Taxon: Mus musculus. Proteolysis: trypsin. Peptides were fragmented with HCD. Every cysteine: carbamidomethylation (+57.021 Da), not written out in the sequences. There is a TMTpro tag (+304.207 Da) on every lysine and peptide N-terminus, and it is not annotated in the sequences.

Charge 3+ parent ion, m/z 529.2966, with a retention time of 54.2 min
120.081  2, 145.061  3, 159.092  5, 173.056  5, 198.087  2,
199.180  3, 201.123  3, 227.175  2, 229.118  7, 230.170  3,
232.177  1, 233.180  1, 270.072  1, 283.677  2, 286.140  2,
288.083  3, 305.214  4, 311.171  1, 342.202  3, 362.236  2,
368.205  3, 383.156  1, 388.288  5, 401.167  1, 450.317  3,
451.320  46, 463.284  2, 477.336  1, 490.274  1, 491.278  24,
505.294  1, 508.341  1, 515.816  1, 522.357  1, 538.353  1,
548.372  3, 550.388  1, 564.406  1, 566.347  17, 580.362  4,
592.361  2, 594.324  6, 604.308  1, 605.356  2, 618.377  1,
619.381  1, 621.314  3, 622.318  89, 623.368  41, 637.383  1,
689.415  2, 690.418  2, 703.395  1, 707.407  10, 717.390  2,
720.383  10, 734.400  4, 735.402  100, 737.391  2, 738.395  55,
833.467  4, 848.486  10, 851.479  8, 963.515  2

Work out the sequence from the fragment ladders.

The precursor at m/z 529.2966 with charge 3+ has a neutral mass of 1584.868 Da.

The y ladder begins at 19.018 (water plus a proton) and is read from the C-terminus:
y1 451.320: +432.302 = K(+304.21)
y2 566.347: +115.027 = D
y3 623.368: +57.021 = G
y4 738.395: +115.027 = possibly D
y5 851.479: +113.084 = L/I
Gap from the last y ion to MH+: 734.40 = an unread stretch

Starting from a proton (1.007), the b series reads from the N-terminus:
b1 362.236: +361.229 = G with the terminal +304.21
b2 491.278: +129.042 = E
b3 622.318: +131.040 = M
b4 735.402: +113.084 = L/I
b5 848.486: +113.084 = L/I
b6 963.515: +115.029 = possibly D
Subtracting water and the last b ion from MH+: 604.35 = an unread stretch

What the steps support is GEMLL(115.029 Da)GDK; they leave the rest open. Each L may be isoleucine.

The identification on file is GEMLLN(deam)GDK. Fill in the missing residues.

N(deam) accounts for the 115.029 gap (calc. 115.027).
The peptide's calculated mass is 1584.868 Da.

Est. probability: 99%
Assignments:
| m/z | ion |
|---|---|
| 145.061 | internal N(deam)G-CO |
| 173.056 | internal N(deam)G |
| 199.180 | internal LL-CO |
| 201.123 | internal LN(deam)-CO |
| 227.175 | internal LL |
| 229.118 | internal LN(deam) |
| 283.677 | y2^2+ |
| 286.140 | internal LN(deam)G |
| 288.083 | internal N(deam)GD |
| 305.214 | intact tag |
| 342.202 | internal LLN(deam) |
| 362.236 | b1 |
| 401.167 | internal LN(deam)GD |
| 451.320 | y1 |
| 463.284 | a2 |
| 491.278 | b2 |
| 566.347 | y2 |
| 594.324 | a3 |
| 604.308 | b3-H2O |
| 605.356 | y3-H2O |
| 622.318 | b3 |
| 623.368 | y3 |
| 707.407 | a4 |
| 717.390 | b4-H2O |
| 720.383 | y4-H2O |
| 735.402 | b4 |
| 738.395 | y4 |
| 833.467 | y5-H2O |
| 848.486 | b5 |
| 851.479 | y5 |
| 963.515 | b6 |